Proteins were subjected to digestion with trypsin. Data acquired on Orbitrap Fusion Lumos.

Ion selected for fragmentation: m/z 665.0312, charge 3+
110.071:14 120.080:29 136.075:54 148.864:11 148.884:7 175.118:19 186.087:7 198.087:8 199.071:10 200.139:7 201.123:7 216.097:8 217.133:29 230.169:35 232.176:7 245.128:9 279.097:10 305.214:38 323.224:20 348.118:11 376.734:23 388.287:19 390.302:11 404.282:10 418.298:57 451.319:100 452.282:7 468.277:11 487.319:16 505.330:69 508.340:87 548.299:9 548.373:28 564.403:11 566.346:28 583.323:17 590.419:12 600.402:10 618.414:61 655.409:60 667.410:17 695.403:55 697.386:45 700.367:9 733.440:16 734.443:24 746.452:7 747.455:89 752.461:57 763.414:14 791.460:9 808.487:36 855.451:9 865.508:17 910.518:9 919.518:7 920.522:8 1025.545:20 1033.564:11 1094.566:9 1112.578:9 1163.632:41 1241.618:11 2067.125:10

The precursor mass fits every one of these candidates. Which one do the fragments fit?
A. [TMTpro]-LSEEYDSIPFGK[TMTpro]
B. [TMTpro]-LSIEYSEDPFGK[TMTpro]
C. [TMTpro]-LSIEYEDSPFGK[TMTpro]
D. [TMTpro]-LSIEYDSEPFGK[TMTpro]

Choose D, [TMTpro]-LSIEYDSEPFGK[TMTpro]. In terms of matched b and y ions, the counts are 9 for A, 11 for B, 11 for C and 13 for D.

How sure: 0.99
Marked peaks:
- 120.080: imm F
- 136.075: imm Y
- 201.123: SI internal
- 217.133: PF-CO internal
- 245.128: PF internal
- 279.097: YD internal
- 305.214: whole tag
- 376.734: y4++
- 390.302: a1
- 418.298: b1
- 451.319: y1
- 487.319: b2-H2O
- 505.330: b2
- 508.340: y2
- 590.419: a3
- 600.402: b3-H2O
- 618.414: b3
- 655.409: y3
- 747.455: b4
- 752.461: y4
- 910.518: b5
- 1025.545: b6
- 1094.566: b7-H2O
- 1112.578: b7
- 1241.618: b8
Likely also present: [TMTpro]-YNILGTNTIMDK[TMTpro], charge 3, m/z 664.38; its peaks: y2 566.346, b3 695.403, y3 697.386, b4 808.487, b5 865.508